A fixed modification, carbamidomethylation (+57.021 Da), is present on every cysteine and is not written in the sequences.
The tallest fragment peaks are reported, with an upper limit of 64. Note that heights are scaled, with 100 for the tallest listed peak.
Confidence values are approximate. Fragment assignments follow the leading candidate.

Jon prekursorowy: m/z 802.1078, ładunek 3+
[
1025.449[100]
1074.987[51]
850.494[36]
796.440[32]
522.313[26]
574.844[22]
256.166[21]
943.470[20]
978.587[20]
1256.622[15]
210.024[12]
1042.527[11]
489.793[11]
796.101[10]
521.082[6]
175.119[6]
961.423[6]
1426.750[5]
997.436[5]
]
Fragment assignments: y1 (175.119); y4 (522.313); y7 (850.494); y8 (978.587); y8++ (489.793); y10++ (574.844); b8 (943.470); b9 (1042.527); b11 (1256.622); b13 (1426.750); precursor-H2O+++ (796.101); precursor-NH3+++ (796.440)
Top candidate: MRNALDEIVVDGIKTNIPLHR
Confidence: 90%
Modifications: none | Cleavages seen: 7 of 20 | Protein match: Biotin carboxylase (accC, Q88QD6) | Residues whose order the peaks leave open: M1-I8, V10-D11, G12-I13, T15-I17, P18-H20

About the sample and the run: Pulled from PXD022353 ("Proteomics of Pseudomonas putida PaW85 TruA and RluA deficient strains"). The analysed material came from Pseudomonas putida KT2440. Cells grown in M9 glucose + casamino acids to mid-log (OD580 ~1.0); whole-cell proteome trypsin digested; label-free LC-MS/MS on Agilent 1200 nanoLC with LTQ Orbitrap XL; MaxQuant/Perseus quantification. Proteins were cut into peptides with trypsin. MS/MS acquired on LTQ Orbitrap XL.